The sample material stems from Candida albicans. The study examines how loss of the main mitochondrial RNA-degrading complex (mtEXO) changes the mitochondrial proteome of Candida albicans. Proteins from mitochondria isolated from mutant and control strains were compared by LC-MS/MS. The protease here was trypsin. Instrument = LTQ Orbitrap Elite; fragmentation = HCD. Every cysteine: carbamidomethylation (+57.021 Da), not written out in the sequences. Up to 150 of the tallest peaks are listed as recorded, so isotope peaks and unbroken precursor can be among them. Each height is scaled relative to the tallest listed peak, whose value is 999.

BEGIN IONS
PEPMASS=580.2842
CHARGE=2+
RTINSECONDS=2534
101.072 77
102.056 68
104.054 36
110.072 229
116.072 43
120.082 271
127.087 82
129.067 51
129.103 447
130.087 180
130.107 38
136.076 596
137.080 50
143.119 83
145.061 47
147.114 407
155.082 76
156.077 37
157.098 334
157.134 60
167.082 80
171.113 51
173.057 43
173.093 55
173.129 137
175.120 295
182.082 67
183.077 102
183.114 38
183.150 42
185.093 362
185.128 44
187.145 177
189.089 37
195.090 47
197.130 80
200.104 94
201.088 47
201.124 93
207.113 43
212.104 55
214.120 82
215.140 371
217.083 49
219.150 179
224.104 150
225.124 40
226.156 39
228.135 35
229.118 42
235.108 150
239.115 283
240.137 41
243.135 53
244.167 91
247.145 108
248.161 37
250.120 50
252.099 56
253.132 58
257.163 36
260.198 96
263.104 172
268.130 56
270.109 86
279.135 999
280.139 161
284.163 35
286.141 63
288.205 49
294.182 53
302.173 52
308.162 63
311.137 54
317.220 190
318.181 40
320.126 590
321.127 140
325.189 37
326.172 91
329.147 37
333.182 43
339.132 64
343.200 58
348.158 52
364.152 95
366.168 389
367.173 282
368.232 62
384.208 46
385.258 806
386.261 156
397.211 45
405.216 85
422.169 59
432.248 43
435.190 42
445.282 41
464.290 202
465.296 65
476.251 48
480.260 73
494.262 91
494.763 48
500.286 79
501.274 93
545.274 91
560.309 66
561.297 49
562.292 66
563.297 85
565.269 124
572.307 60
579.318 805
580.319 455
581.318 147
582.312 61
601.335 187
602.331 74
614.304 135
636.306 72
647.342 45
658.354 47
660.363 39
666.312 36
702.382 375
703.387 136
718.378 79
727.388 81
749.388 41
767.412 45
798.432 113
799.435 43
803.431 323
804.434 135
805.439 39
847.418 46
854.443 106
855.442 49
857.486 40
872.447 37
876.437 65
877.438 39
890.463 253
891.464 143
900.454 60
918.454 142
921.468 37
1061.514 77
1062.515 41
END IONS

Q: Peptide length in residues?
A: Residues: 11.

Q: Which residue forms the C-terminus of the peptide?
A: Arginine, symbol R.

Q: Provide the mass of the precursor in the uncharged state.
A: 1158.554 Da [(m/z − 1.00728) × 2].

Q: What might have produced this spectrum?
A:
- DGPSTTTDPLR - confident, 99%

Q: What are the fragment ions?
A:
- a2, 145.061
- b2, 173.057
- y1, 175.120
- b3-H2O, 252.099
- b3, 270.109
- y2, 288.205
- b4-H2O, 339.132
- y3-NH3, 368.232
- y3, 385.258
- y3 isotope, 386.261
- y9++, 494.262
- y9++ isotope, 494.763
- y4, 500.286
- y5, 601.335
- y6, 702.382
- y6 isotope, 703.387
- y7, 803.431
- y7 isotope, 804.434
- y7 2nd isotope, 805.439
- y8-H2O, 872.447
- y8, 890.463
- y8 isotope, 891.464

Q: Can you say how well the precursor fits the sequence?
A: Referenced to the computed m/z of 580.2831, the error is +1.9 ppm.